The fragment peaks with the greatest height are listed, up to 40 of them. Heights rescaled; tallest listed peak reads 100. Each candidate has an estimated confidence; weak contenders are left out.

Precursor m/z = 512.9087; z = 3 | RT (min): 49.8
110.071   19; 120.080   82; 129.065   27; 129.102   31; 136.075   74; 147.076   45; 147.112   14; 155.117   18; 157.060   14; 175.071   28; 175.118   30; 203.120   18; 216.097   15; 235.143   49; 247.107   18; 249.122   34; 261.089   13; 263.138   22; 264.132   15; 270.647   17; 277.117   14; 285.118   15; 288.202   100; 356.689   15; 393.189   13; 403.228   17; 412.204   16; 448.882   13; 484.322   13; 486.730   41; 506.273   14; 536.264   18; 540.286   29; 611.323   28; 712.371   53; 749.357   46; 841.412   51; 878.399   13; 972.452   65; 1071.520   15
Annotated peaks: 175.118 [y1], 288.202 [y2], 403.228 [y3], 540.286 [y4], 270.647 [y4(2+)], 611.323 [y5], 712.371 [y6], 356.689 [y6(2+)], 841.412 [y7], 972.452 [y8], 486.730 [y8(2+)], 1071.520 [y9], 536.264 [y9(2+)], 175.071 [b2], 412.204 [y7-H2O(2+)], 157.060 [b2-H2O], 285.118 [b3-H2O], 147.076 [a2], 216.097 [SQ internal], 235.143 [YV-CO internal], 261.089 [ME internal], 263.138 [YV internal], 110.071 [imm. H], 136.075 [imm. Y]
Rank 1: SSQYVMETAHDLR, 99%
Formula: C64H101N19O23S
Monoisotopic mass: 1535.7038 Da
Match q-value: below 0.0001
Taxon: Sparus aurata
Order not shown by the fragments: Q3-Y4
Further peaks fit a co-eluting peptide: FENELSMR/2 at m/z 513.24, with 277.117 [b2], 393.189 [y3], 506.273 [y4], 749.357 [y6], 878.399 [y7]

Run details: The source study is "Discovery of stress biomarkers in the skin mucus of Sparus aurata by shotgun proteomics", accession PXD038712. The biological material was derived from Sparus aurata. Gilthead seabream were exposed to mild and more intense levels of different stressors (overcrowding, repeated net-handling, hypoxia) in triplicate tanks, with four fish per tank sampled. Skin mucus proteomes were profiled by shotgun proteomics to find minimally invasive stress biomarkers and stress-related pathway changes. Experimental condition: material: skin mucus; treatment: hypoxia. Digestion was done with trypsin. Run on Q Exactive.